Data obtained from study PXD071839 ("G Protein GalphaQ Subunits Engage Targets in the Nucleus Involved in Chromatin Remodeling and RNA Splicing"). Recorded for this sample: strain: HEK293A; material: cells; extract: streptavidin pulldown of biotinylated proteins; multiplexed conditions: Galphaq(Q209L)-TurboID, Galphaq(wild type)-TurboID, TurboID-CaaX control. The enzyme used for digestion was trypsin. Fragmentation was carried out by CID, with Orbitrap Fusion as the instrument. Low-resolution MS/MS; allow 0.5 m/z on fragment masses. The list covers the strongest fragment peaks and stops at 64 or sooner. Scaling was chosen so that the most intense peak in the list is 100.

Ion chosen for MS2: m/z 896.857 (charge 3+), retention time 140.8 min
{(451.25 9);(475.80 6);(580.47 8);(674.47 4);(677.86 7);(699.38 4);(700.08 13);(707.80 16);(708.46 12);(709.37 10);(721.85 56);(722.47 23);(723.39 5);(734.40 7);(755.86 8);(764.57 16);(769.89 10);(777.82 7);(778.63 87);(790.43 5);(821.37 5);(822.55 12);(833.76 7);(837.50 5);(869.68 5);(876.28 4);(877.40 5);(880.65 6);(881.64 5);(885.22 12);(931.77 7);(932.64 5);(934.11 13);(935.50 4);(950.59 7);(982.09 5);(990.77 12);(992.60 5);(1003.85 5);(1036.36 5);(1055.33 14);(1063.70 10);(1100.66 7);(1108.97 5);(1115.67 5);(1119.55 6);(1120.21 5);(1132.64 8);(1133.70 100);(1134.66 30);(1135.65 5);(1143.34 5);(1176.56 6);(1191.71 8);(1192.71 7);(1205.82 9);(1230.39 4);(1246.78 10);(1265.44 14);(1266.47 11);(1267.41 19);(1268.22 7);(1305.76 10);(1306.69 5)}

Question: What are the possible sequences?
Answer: [TMTpro]-QLQYLLQNHLPTLLEEK[TMTpro]
Certainty: 99%

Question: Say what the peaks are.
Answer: 1133.70 (y7), 778.63 (b10 2+), 721.85 (b9 2+), 1134.66 (y7 isotope), 1055.33 (b15 2+), 934.11 (b13 2+), 990.77 (b14 2+), 822.55 (y4), 1063.70 (b6), 1305.76 (b8), 1246.78 (y8), 451.25 (y1), 580.47 (y2), 1191.71 (b7), 1192.71 (b7 isotope), 950.59 (b5), 837.50 (b4), 1306.69 (b8 isotope), 1115.67 (y7-H2O), 935.50 (y5), 674.47 (b3)

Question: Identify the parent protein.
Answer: Kinesin-like protein KIF16B (KIF16B, Q96L93), residues 908 to 924.

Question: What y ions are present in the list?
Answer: y1, y2, y4, y5, y7 and y8.